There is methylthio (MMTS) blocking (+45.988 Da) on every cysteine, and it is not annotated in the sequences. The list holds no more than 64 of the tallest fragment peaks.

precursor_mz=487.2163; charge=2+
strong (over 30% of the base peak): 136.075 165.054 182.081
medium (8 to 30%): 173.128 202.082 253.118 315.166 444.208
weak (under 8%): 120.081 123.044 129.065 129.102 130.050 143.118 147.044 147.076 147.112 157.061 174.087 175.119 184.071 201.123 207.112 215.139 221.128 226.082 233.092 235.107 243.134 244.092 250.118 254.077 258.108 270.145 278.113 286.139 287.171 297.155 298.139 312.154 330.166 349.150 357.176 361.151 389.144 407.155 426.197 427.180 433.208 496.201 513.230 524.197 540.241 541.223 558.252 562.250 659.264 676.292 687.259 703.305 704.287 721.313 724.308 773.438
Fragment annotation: 136.08 (immonium Y); 173.13 (internal-SL-CO); 174.09 (a2); 182.08 (y1); 184.07 (b2-H2O); 201.12 (internal-SL); 202.08 (b2); 215.14 (internal-LE-CO); 226.08 (internal-EN-H2O); 235.11 (y2-H2O); 243.13 (internal-LE); 244.09 (internal-EN); 250.12 (internal-NY-CO); 253.12 (y2); 278.11 (internal-NY); 287.17 (a3); 297.16 (b3-H2O); 298.14 (b3-NH3); 312.15 (internal-SLE-H2O); 315.17 (b3); 330.17 (internal-SLE); 349.15 (internal-NYA); 357.18 (internal-LEN); 389.14 (internal-ENY-H2O); 407.16 (internal-ENY); 426.20 (b4-H2O); 427.18 (b4-NH3); 444.21 (b4); 540.24 (b5-H2O); 541.22 (b5-NH3); 558.25 (b5); 659.26 (y5); 703.31 (b6-H2O); 704.29 (b6-NH3); 721.31 (b6)
Sequences that fit:
* NSLENYAY - 99%
Mods: none; Formula: C43H60N10O16; Theoretical neutral mass: 972.4189 Da; Precursor mass error: -0.9 ppm; Share of listed intensity explained: 73%; Backbone bonds with an ion: 6 of 7; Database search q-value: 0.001; Order taken from the database: N1-S2

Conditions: Organism: Marchantia polymorpha. Proteins were proteolysed with trypsin. MS/MS on Orbitrap Exploris 480, fragmentation by HCD.